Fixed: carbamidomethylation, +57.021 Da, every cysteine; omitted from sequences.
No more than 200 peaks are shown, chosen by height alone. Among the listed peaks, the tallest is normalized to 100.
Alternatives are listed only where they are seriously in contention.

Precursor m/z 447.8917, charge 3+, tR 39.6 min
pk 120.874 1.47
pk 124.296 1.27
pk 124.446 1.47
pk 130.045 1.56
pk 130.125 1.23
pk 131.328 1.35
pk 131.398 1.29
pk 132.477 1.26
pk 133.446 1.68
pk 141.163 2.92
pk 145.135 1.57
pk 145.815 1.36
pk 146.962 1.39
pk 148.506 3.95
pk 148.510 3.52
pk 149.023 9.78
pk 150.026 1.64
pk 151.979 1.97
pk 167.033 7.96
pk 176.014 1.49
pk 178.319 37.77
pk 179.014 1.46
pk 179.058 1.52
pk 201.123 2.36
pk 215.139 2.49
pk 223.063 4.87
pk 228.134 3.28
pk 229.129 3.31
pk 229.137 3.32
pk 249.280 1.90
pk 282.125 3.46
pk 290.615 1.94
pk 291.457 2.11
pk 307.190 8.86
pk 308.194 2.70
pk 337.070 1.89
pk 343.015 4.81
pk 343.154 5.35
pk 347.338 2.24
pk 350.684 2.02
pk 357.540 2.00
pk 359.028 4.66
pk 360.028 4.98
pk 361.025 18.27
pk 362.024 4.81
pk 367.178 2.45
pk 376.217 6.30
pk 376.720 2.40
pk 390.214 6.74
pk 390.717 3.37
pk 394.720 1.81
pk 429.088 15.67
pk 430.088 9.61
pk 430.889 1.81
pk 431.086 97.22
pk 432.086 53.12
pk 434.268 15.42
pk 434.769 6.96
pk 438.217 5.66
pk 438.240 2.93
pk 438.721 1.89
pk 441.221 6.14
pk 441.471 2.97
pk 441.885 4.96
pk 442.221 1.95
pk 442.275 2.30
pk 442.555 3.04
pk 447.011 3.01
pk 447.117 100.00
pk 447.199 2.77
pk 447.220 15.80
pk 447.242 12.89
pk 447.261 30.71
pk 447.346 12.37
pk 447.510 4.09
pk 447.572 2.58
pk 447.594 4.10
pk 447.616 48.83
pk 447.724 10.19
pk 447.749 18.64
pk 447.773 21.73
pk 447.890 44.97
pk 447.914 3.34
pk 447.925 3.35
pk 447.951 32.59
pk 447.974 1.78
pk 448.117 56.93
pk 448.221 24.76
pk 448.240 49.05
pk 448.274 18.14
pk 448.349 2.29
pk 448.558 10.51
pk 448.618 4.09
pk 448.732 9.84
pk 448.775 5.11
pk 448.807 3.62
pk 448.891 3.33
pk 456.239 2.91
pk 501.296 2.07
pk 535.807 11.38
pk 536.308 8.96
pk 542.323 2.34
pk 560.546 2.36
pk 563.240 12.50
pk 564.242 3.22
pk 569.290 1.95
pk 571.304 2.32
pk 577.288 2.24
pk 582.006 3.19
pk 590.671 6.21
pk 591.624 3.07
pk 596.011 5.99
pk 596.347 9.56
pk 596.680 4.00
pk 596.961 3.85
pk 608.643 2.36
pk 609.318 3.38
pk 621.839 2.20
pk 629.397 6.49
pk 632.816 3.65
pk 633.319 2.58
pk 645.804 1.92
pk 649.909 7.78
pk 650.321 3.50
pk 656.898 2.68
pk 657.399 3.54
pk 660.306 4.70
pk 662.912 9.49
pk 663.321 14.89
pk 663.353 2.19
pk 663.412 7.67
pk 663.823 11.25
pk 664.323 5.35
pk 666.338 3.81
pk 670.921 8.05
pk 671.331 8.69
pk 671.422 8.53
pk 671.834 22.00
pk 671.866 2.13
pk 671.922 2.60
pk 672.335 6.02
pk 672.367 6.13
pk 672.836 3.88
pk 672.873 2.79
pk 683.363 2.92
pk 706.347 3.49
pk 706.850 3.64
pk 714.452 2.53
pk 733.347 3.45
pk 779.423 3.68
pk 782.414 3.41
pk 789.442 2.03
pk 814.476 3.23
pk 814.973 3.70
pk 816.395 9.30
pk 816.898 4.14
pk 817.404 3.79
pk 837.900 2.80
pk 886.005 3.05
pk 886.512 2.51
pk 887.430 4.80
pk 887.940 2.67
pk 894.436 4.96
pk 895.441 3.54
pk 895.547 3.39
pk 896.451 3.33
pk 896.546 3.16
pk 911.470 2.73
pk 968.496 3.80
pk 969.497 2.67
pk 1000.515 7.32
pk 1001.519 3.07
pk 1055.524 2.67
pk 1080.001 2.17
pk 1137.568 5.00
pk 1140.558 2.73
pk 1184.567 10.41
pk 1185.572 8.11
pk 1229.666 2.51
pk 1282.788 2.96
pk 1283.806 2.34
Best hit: MGHIAVGLDGSER, firm, 99%
Mods: none
Formula: C55H92N18O19S
Theoretical neutral mass: 1340.6507 Da
Precursor mass error: +1.9 ppm
Intensity explained: 14%
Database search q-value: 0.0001
Fragment annotation:
mz,ion
563.240,y5
282.125,y5^2
733.347,y7
367.178,y7^2
816.395,z8
887.430,z9
1000.515,z10
1137.568,z11
569.290,z11^2
609.318,b6
779.423,b8
390.214,b8^2
894.436,b9
343.154,c3
456.239,c4
683.363,c7
911.470,c9
968.496,c10
1055.524,c11
1184.567,c12
817.404,z8+1
1001.519,z10+1
441.885,p-18^3
447.890,p^3
671.331,p^2
390.717,b8^2 iso1
442.221,p-18^3 iso1
442.555,p-18^3 iso2
564.242,y5 iso1
895.441,b9 iso1
896.451,b9 iso2
969.497,c10 iso1
1185.572,c12 iso1

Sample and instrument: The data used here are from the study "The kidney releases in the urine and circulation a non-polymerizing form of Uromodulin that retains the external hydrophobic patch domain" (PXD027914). The sample: organism: Homo sapiens; method: Orbitrap Fusion Lumos, trypsin digest, EThcD. Digested with trypsin. Fragmentation method: EThcD.